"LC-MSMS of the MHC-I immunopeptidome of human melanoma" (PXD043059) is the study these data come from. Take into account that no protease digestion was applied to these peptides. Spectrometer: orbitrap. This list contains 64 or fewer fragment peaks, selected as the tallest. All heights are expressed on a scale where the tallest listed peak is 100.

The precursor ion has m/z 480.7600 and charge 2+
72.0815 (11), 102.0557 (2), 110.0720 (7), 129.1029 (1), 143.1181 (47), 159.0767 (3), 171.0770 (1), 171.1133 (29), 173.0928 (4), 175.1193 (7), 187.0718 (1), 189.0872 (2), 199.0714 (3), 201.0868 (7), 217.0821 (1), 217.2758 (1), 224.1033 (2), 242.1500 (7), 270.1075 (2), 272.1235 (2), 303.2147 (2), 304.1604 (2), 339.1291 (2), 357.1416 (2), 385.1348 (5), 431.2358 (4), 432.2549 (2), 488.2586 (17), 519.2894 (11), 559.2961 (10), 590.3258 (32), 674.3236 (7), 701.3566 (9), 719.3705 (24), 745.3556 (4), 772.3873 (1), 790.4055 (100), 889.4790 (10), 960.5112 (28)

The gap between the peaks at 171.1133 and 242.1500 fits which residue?
A difference of 71.0367 is observed; it matches alanine (A), residue mass 71.0371.

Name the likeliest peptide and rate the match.
AVAEASKER (prob. 99%)

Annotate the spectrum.
72.08 imm(V); 102.06 imm(E); 143.12 a2; 159.08 int AS; 171.11 b2; 173.09 int AE-CO; 175.12 y1; 201.09 int AE; 242.15 b3; 272.12 int AEA; 304.16 y2; 432.25 y3; 519.29 y4; 590.33 y5; 701.36 y6-H2O; 719.37 y6; 772.39 y7-H2O; 790.41 y7; 889.48 y8; 960.51 p
Likely co-fragmented peptide: ESADAGGAQR/2 at m/z 481.22, with 217.08 b2; 431.24 y4; 488.26 y5; 559.30 y6; 674.32 y7; 745.36 y8